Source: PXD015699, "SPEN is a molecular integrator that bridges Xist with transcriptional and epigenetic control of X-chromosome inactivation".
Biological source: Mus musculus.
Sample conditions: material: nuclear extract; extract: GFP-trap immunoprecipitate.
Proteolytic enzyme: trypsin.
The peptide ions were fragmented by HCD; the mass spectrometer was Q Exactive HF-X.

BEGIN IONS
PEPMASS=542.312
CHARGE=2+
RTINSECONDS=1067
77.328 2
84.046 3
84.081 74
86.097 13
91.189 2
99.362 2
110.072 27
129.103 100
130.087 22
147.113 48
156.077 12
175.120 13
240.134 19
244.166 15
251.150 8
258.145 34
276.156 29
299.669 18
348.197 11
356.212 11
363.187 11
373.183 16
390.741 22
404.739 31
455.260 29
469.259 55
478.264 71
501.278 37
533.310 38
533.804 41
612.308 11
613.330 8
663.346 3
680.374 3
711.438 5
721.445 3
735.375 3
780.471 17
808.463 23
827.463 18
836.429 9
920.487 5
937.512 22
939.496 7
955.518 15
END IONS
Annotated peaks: 147.113 y_1 +K, 276.156 y_2 +E, 363.187 y_3 +S, 613.330 y_5 +LH, 827.463 y_7 +TL, 955.518 y_8 +Q, 478.264 y_8 2+, 808.463 b_7, 404.739 b_7 2+, 937.512 b_8 +E, 469.259 b_8 2+, 129.103 y_1-H2O, 130.087 y_1-NH3, 258.145 y_2-H2O, 240.134 b_2-NH3, 920.487 b_8-NH3, 780.471 a_7, 533.310 prec-H2O 2+, 533.804 prec-NH3 2+, 251.150 internal LH, 84.046 immonium E-H2O, 84.081 immonium K-NH3, 86.097 immonium L/I, 110.072 immonium H
Shortlist: {"KQTLLHSEK": "90%", "RSEKPPLEK": "5%"}
More than one sequence is compatible with the scan.
Modifications: none
Bonds covered: 6 of 8
Taxon: Mus musculus
Residues the ladder does not order: T3-L4, L5-H6